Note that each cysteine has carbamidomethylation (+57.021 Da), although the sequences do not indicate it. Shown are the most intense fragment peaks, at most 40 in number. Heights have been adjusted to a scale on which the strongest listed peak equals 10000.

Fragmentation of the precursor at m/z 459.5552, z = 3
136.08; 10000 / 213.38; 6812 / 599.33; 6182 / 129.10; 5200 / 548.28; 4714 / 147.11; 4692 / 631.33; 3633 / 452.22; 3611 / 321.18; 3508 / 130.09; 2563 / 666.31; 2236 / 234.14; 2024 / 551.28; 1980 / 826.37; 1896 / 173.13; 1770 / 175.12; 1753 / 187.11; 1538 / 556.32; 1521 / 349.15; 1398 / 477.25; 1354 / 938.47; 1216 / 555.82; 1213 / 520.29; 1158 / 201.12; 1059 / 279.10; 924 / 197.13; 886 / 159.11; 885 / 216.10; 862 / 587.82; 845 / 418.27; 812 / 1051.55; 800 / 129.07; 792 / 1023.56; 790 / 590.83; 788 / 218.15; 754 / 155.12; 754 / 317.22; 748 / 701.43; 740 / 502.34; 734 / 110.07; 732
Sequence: KAYGGAYDVMSSK (prob. 99%)
Formula: C60H93N15O20S
Mass error: -0.3 ppm
Cleavages seen: 8 of 12
Measured neutral mass: 1375.644 Da
Order not shown by the fragments: K1-G5
Peaks accounted for: 136.08 [imm Y] | 129.10 [y1-H2O] | 548.28 [b6] | 147.11 [y1] | 452.22 [y4] | 321.18 [y3] | 130.09 [y1-NH3] | 666.31 [y6] | 234.14 [y2] | 551.28 [y5] | 826.37 [b8] | 349.15 [int AYGG] | 477.25 [b5] | 520.29 [a6] | 279.10 [int YD] | 129.07 [int GA]

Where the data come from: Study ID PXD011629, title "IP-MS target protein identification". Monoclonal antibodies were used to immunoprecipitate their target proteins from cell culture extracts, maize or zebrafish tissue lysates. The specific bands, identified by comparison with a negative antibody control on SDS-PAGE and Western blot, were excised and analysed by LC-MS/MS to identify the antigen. The sample: material: SDS-PAGE gel band of immunoprecipitate; treatment: immunoprecipitation with monoclonal antibody; extract: antibody pull-down, in-gel digest. Digestion protease: trypsin. Fragmentation was carried out by HCD.